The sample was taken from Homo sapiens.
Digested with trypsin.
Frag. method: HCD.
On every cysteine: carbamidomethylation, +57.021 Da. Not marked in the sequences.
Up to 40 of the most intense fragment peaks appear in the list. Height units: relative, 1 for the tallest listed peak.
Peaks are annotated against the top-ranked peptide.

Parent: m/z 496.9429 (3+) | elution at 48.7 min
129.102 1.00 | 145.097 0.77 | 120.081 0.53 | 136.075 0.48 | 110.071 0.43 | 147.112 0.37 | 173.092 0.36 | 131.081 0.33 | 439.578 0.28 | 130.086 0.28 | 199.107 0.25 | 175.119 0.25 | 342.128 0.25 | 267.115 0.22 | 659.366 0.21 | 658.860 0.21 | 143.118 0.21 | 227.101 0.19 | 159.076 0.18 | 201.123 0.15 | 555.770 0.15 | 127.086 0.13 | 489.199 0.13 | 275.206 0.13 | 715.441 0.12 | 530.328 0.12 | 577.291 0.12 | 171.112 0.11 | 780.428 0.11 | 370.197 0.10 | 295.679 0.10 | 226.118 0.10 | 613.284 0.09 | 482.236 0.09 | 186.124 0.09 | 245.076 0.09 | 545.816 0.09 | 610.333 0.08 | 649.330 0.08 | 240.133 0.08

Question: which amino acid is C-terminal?
K = lysine.

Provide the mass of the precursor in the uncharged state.
1487.807 Da, where the mass equals 3 times (m/z − 1.00728).

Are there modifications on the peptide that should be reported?
None to report.

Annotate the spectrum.
147.112 [y(1)+ +K] | 275.206 [y(2)+ +K] | 530.328 [y(5)+ +GPT] | 715.441 [y(7)+ +GK] | 545.816 [y(10)++ +DFL] | 610.333 [y(11)++ +E] | 658.860 [y(12)++ +P] | 439.578 [y(12)+++] | 173.092 [b(2)+ +TA] | 129.102 [y(1)-H2O+] | 130.086 [y(1)-NH3+] | 145.097 [a(2)+] | 342.128 [internal PED] | 489.199 [internal PEDF] | 120.081 [immonium F] | 659.366 [y(12)++ 13C]

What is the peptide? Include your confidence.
{"TAPEDFLGKGPTKK": "90%"}